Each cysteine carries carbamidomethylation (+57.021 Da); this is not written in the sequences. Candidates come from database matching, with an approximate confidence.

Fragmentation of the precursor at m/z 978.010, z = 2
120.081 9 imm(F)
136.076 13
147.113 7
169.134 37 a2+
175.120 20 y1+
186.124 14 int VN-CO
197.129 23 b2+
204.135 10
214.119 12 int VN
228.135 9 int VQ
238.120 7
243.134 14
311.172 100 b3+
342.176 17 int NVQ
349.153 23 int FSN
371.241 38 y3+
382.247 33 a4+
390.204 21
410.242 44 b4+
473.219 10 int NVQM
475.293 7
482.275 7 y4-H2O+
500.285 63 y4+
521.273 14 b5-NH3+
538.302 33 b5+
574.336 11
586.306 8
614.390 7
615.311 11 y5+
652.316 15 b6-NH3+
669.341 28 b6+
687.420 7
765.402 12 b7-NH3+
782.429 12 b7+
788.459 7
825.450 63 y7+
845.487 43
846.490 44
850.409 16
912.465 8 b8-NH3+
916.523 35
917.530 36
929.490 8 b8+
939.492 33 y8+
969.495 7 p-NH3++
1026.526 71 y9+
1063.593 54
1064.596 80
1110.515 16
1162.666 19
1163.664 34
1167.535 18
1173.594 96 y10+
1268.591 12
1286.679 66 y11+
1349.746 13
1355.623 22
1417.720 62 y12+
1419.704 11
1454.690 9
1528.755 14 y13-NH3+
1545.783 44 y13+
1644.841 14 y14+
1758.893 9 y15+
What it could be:
1. PVNVQMLFSNPLDEPVR (near certain, 99%)
Modifications: none | Source protein: Protein-glutamine gamma-glutamyltransferase E (TGM3, Q08188) | Neutral mass: 1954.005 Da
Likely co-fragmented peptide: LEFIVSTGPYPSESAMTK (2+), giving y1+ 147.11, b2+ 243.13, b3+ 390.20, y10+ 1110.52, y11+ 1167.54, y12+ 1268.59, y13+ 1355.62, y14+ 1454.69

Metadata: Taxonomy: Homo sapiens. For digestion, trypsin was used. Fragmentation by HCD.